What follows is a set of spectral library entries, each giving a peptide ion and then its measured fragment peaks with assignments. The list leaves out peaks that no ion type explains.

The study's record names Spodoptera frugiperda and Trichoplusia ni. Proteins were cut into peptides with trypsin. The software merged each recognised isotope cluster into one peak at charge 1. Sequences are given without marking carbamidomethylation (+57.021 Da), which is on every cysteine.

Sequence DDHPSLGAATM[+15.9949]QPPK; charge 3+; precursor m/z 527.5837
m/z = 129.1023 intensity = 16 id = y1-H2O+;
m/z = 244.1652 intensity = 31 id = y2+;
m/z = 341.2186 intensity = 100 id = y3+;
m/z = 368.1204 intensity = 34 id = b3+;
m/z = 385.6986 intensity = 10 id = y7-H2O++;
m/z = 397.1845 intensity = 9 id = b8++;
m/z = 469.2796 intensity = 12 id = y4+;
m/z = 552.2102 intensity = 15 id = b5+;
m/z = 616.3121 intensity = 35 id = y5+;
m/z = 717.3604 intensity = 44 id = y6+;
m/z = 722.3115 intensity = 83 id = b7+;
m/z = 788.3920 intensity = 24 id = y7+;
m/z = 793.3522 intensity = 90 id = b8+;
m/z = 864.3817 intensity = 17 id = b9+
Match confidence: confident

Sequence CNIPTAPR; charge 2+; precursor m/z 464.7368
m/z = 133.0428 intensity = 6 id = a1+;
m/z = 175.1185 intensity = 2 id = y1+;
m/z = 255.1455 intensity = 6 id = y2-NH3+;
m/z = 258.0544 intensity = 7 id = b2-NH3+;
m/z = 271.1581 intensity = 2 id = y5++;
m/z = 272.1703 intensity = 2 id = y2+;
m/z = 275.0813 intensity = 42 id = b2+;
m/z = 343.2106 intensity = 2 id = y3+;
m/z = 360.1695 intensity = 5 id = a3+;
m/z = 388.1652 intensity = 6 id = b3+;
m/z = 444.2556 intensity = 5 id = y4+;
m/z = 523.2981 intensity = 2 id = y5-H2O+;
m/z = 524.2878 intensity = 2 id = y5-NH3+;
m/z = 541.3093 intensity = 100 id = y5+;
m/z = 654.3929 intensity = 9 id = y6+;
m/z = 768.4432 intensity = 1 id = y7+
Match confidence: confident